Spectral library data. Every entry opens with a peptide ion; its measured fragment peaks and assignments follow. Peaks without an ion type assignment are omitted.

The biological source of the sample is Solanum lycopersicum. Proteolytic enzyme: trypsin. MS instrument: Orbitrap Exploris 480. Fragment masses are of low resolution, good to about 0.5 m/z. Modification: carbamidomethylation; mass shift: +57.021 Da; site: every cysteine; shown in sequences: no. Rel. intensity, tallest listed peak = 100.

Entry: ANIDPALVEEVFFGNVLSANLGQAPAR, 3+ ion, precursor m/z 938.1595
1298.76, 17 b12
1196.59, 62 y12
1151.58, 26 b11 or y22 2+
1098.63, 51 y11 13C
1097.62, 99 y11
985.59, 42 y10 13C
984.53, 100 y10
898.41, 18 y9 13C
897.44, 30 y9
827.32, 19 y8 13C
826.37, 39 y8
794.41, 27 b8
723.43, 18 b13 2+
712.42, 25 y7
600.30, 19 y6 13C
599.30, 55 y6
565.27, 21 b6-NH3
542.35, 18 y5
414.22, 47 y4 or b4
397.23, 21 y4-NH3 or b4-NH3
343.19, 52 y3
282.21, 30 b3-NH3
186.05, 44 b2
175.02, 20 y1
169.07, 18 b2-NH3
Estimated confidence: 99%

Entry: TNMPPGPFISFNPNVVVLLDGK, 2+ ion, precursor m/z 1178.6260
1168.56, 22 y11 13C
1167.55, 37 y11
1053.70, 38 y10
1036.50, 24 y10-NH3
1005.61, 100 y19 2+
957.53, 39 y18 2+
956.73, 23 y9
825.37, 19 b8-NH3
743.46, 18 y7
644.29, 28 y6
545.28, 55 y5
444.21, 22 b4
330.12, 26 b3-NH3
319.16, 24 y3 or a3
216.08, 31 b2
203.99, 20 y2
129.07, 19 y1-H2O
Estimated confidence: 99%

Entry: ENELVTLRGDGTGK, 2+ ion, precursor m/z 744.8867
1342.65, 13 b13
1246.62, 13 y12 13C
1245.67, 26 y12
1127.48, 13 b10
1117.56, 10 y11 13C
1116.60, 45 y11
1004.52, 31 y10 13C
1003.48, 100 y10
905.45, 42 y9 13C
904.43, 97 y9
886.50, 15 y9-H2O
803.45, 16 y8
735.77, 29 precursor-H2O 2+
690.44, 17 y7
686.21, 10 b6
680.32, 17 y13 2+
567.24, 10 b5-H2O
558.94, 14 y11 2+
468.24, 17 b4-H2O
373.17, 34 b3
362.33, 23 y4
355.07, 50 b3-H2O
244.11, 31 b2
226.16, 27 b2-H2O
204.13, 16 y2
147.14, 12 y1
Estimated confidence: 99%

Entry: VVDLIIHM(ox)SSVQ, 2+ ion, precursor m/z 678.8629
1193.67, 8 b11-H2O 13C
1192.65, 10 b11-H2O
1159.58, 8 y10 13C
1158.52, 22 y10
1111.58, 15 b10
1093.57, 31 b10-H2O
1024.47, 11 b9
937.53, 15 b8
930.49, 20 y8
817.35, 17 y7
790.54, 15 b7
762.50, 10 a7
704.32, 27 y6
653.35, 17 b6
540.29, 31 b5
427.24, 28 b4
399.29, 12 a4
314.15, 56 b3
246.12, 21 y2
229.11, 12 y2-NH3
199.12, 58 b2
171.15, 100 a2
147.06, 87 y1
130.07, 51 y1-NH3
Estimated confidence: 99%

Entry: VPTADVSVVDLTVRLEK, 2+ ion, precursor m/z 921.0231
1644.88, 26 y15
1544.90, 9 y14 13C
1543.93, 14 y14
1473.89, 20 y13 13C
1472.84, 32 y13
1358.84, 11 y12 13C
1357.81, 31 y12
1259.69, 42 y11 13C
1258.71, 100 y11
1241.70, 11 y11-NH3
1172.60, 15 y10 13C
1171.63, 50 y10
1073.63, 22 y9 13C
1072.61, 76 y9
973.59, 42 y8
912.31, 13 precursor-H2O 2+
871.63, 48 y16 2+
859.47, 13 y7 13C
858.51, 56 y7
822.93, 13 y15 2+
772.64, 11 y14 2+
745.47, 27 y6
652.40, 14 b7-H2O
644.31, 8 y5
583.26, 19 b6
555.26, 16 a6
545.30, 12 y4
485.24, 13 b5 13C
484.23, 45 b5
466.18, 18 b5-H2O
456.24, 22 a5
341.19, 16 a4
298.11, 12 b3
270.13, 15 a3
197.12, 10 b2
169.14, 13 a2
129.07, 10 y1-H2O
Estimated confidence: 99%